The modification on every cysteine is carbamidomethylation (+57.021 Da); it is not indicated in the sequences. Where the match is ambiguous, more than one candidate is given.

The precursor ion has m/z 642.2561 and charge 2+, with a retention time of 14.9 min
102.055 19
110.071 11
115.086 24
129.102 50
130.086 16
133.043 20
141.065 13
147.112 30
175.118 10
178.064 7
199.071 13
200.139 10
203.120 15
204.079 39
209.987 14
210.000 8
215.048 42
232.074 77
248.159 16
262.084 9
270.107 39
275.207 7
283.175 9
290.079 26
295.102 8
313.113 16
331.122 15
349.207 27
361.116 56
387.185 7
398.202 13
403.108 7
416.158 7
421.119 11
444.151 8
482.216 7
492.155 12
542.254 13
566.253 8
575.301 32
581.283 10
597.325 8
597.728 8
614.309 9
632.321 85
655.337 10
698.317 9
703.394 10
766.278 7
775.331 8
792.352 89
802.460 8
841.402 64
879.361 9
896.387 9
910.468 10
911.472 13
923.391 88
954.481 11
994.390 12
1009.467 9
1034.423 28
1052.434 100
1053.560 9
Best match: ACEMCGPETTK
Confidence: 0.99
Modified residues: only the fixed ones; Error: -1.2 ppm; Backbone bonds with an ion: 8 of 10; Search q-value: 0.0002; Neutral mass: 1282.498 Da; Stretches of unproven order: A1-C2, P7-E8
Annotated peaks:
y9 1052.43
y7 792.35
y8 923.39
y6 632.32
b2 232.07
b3 361.12
y1-H2O 129.10
a2 204.08
y5 575.30
y1 147.11
y9-H2O 1034.42
y3 349.21
internal CE 290.08
imm C(cam) 133.04
imm E 102.06
y1-NH3 130.09
y2 248.16
b4 492.16
internal CEM 421.12
y6-H2O 614.31
internal CE-CO 262.08
y7-NH3 775.33
internal CGPE 444.15
y10-H2O²⁺ 597.73
internal CEM-H2O 403.11
Likely co-fragmented peptide: ESNIGELHEEK [z=2] - b3 331.12, y4 542.25, y5 655.34, y7 841.40, y8 954.48

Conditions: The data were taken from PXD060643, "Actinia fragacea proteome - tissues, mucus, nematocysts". Organism of origin: Actinia fragacea. Recorded for this sample: extract: SDT buffer protein extract, trypsin digest. The proteins were cleaved with trypsin. Spectra were acquired on Q Exactive HF.